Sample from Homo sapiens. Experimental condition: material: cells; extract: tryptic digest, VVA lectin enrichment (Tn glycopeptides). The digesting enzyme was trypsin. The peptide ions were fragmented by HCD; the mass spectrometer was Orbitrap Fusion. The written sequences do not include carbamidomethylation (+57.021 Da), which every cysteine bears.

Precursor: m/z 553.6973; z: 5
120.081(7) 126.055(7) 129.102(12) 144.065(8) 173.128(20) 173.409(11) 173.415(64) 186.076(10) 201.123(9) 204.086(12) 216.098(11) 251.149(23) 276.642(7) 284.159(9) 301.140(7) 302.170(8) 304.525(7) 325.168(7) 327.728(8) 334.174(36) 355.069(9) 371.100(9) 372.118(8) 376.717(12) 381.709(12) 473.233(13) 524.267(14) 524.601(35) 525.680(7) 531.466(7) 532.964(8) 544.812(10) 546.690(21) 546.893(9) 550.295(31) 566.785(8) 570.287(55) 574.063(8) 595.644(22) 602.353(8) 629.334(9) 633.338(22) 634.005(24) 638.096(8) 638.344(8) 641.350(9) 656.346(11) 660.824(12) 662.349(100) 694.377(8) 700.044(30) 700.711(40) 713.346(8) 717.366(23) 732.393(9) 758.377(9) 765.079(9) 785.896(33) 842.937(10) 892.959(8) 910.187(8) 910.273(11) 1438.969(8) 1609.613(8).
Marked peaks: y9²⁺ = 566.785, y11²⁺ +TS = 660.824, y12²⁺ +L = 717.366, y13²⁺ +H = 785.896, y13³⁺ = 524.267, y15²⁺ +TI = 892.959, y15³⁺ = 595.644, y16³⁺ +L = 633.338, y17³⁺ +S = 662.349, y18³⁺ +L = 700.044, y19³⁺ +P = 732.393, b2 +NT = 216.098, b4 +KE = 473.233, b5 +P = 570.287, b6²⁺ +P = 334.174, y1-H2O = 129.102, b5-H2O²⁺ = 276.642, b6-H2O²⁺ = 325.168, b7-H2O²⁺ = 381.709, parent-NH3⁵⁺ = 550.295, internal LS-CO = 173.128, internal LS = 201.123, internal IH = 251.149, internal SPV = 284.159, internal SLT = 302.170
Best candidate: NTKEPPLSLTIHLTSPVVREEM[Oxidation]EK [0.90]
Formula: C120H202N32O40S
Calculated mass: 2763.4477 Da
Intensity explained: 53%
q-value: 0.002
Species: Homo sapiens
Neutral mass: 2763.450 Da